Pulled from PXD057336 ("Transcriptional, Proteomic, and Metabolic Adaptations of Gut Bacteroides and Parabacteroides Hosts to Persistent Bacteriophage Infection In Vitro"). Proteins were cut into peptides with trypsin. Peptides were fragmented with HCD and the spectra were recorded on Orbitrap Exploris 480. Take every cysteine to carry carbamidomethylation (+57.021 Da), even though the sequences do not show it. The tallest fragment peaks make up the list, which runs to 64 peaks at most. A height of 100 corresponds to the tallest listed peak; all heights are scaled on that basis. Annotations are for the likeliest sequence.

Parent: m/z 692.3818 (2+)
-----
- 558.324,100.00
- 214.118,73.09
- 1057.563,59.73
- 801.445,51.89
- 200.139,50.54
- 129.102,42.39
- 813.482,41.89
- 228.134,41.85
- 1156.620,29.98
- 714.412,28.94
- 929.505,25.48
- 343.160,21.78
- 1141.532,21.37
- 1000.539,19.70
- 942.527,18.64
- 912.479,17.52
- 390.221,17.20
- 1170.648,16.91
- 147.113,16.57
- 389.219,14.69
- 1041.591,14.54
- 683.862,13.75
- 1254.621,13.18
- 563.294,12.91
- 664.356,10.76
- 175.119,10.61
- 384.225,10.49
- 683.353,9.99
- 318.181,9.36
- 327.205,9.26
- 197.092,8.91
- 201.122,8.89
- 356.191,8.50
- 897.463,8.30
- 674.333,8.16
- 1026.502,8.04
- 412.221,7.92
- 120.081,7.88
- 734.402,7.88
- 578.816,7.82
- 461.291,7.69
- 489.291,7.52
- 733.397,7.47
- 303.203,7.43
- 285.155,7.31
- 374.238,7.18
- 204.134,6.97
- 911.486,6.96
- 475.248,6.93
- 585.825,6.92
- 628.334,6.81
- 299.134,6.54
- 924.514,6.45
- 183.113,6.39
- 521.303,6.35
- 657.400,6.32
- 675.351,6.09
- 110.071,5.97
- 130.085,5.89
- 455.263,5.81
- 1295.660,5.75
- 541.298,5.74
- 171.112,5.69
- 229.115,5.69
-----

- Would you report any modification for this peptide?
  The answer is no.

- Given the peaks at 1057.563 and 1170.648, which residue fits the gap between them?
  The spacing comes out at 113.085. That corresponds to leucine or isoleucine (L/I), residue mass 113.084.

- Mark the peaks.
  129.10 -> y1-H2O | 130.09 -> y1-NH3 | 147.11 -> y1 | 171.11 -> int. LG | 197.09 -> b2-NH3 | 200.14 -> int. NL-CO | 214.12 -> b2 | 228.13 -> int. NL | 285.16 -> int. NLG | 299.13 -> int. PSN | 327.21 -> b3 | 356.19 -> int. NLGA | 374.24 -> y3 | 384.23 -> b4 | 412.22 -> int. PSNI | 455.26 -> b5 | 541.30 -> y5-NH3 | 558.32 -> y5 | 585.83 -> y12(2+) | 657.40 -> y6 | 683.86 -> precursor-NH3(2+) | 714.41 -> y7 | 801.45 -> y8 | 911.49 -> y9-H2O | 912.48 -> y9-NH3 | 929.51 -> y9 | 1000.54 -> y10 | 1057.56 -> y11 | 1170.65 -> y12

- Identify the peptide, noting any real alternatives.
  1. VNLGAQSGVPSNIK (0.99)

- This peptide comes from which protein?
  UDP-3-O-acylglucosamine N-acyltransferase (lpxD, A0A139LFS3, Bacteroides intestinalis), residues 284 to 297.

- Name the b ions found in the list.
  b2, b3, b4 and b5.

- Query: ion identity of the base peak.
  Identity of m/z 558.324: y5 - the last 5 residues (PSNIK), charge 1+.

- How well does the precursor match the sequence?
  Expected m/z 692.3832; deviation -2.0 ppm.